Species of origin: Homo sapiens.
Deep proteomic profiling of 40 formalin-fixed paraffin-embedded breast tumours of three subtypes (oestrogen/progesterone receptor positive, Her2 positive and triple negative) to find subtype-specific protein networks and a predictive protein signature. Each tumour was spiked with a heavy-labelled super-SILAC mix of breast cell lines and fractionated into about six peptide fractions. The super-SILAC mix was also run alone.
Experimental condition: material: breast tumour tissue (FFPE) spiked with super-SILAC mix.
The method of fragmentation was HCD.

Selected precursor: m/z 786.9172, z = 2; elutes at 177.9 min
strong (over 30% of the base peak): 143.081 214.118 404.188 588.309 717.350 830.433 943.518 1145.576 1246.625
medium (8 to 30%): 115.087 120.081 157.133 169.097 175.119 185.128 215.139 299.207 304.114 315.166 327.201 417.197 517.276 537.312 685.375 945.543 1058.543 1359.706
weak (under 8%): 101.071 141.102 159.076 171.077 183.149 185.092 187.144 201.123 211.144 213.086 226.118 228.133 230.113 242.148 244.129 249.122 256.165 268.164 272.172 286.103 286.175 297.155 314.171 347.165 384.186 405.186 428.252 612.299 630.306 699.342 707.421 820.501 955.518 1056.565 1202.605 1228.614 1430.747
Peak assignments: 347.17 [y3 +RDG] | 404.19 [y4 +G] | 517.28 [y5 +L] | 588.31 [y6 +A] | 717.35 [y7 +E] | 830.43 [y8 +L] | 943.52 [y9 +I] | 1058.54 [y10 +D] | 1145.58 [y11 +S] | 1246.63 [y12 +T] | 1359.71 [y13 +I] | 1430.75 [y14 +A] | 143.08 [b2 +AA] | 214.12 [b3 +A] | 327.20 [b4 +I] | 428.25 [b5 +T] | 630.31 [b7 +SD] | 699.34 [y7-H2O] | 1228.61 [y12-H2O] | 612.30 [b7-H2O] | 115.09 [a2] | 299.21 [a4] | 157.13 [int(AI-CO)] | 185.13 [int(AI)] | 187.14 [int(IT-CO)] | 215.14 [int(IT)] | 242.15 [int(ALG)] | 256.17 [int(AAI)] | 268.16 [int(AIT-H2O)] | 286.10 [int(TSD-H2O)] | 286.18 [int(AIT)] | 304.11 [int(TSD)] | 314.17 [int(LEA)] | 417.20 [int(ITSD)]
Best candidate: AAAITSDILEALGRDG (very high, 99%)
Modified residues: none
Monoisotopic mass: 1571.8155 Da
Precursor mass error: +2.8 ppm
Intensity explained: 78%
From protein: Periostin (POSTN, Q15063)
Location: 252-267
Organism: Homo sapiens
Neutral mass: 1571.820 Da